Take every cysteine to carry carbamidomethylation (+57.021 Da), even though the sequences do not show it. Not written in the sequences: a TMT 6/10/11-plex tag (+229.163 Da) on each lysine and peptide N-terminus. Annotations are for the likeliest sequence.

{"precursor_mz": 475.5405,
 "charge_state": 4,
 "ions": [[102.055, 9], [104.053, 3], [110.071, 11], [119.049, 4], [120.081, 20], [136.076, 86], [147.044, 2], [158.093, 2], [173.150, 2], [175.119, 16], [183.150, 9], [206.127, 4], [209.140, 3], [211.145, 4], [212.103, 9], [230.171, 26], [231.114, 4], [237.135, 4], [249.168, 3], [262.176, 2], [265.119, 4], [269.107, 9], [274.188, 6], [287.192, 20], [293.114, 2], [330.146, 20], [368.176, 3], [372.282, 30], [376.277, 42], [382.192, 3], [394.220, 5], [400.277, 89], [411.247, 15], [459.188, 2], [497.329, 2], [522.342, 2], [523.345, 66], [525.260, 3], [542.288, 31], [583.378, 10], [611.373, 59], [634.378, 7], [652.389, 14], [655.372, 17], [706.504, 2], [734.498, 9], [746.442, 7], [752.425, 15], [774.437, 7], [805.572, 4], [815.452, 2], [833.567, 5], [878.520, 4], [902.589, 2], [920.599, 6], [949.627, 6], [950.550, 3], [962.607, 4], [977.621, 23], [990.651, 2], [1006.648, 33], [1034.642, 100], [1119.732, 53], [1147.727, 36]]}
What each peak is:
104.053 immonium M
110.071 immonium H
120.081 immonium F
158.093 y1-NH3
175.119 y1
206.127 y3(2+)
230.171 tag ion
274.188 y2
368.176 internal-MHV
382.192 internal-LMH
394.220 y3-NH3
411.247 y3
525.260 y4-NH3
542.288 y4
655.372 y5
706.504 a2
734.498 b2
752.425 y6
805.572 a3
833.567 b3
902.589 b4-H2O
920.599 b4
949.627 a5
977.621 b5
1006.648 a6
1034.642 b6
1119.732 a7
1147.727 b7
Putative peptide: FKVSGGLPLMHVR
Estimated confidence: 0.99
Other candidates: -
Monoisotopic mass: 1898.1330 Da
Precursor error: -0.0 ppm
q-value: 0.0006
Organism: Homo sapiens
Neutral mass: 1898.133 Da
Order taken from the database: F1-K2

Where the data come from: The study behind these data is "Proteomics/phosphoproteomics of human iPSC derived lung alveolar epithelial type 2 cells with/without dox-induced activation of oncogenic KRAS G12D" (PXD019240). Sample from Homo sapiens. Sample details: strain: iPSC line with NKX2-1 GFP and SFTPC tdTomato reporters; material: iPSC-derived alveolar epithelial type 2 cells; genotype: doxycycline-inducible KRAS G12D in AAVS1; extract: whole proteome; tmt mix: doxycycline vs vehicle. Proteins were proteolysed with trypsin. The experiment used Q Exactive HF-X as its mass spectrometer. Fragment m/z values are singly charged equivalents where a charge could be assigned, and as recorded otherwise.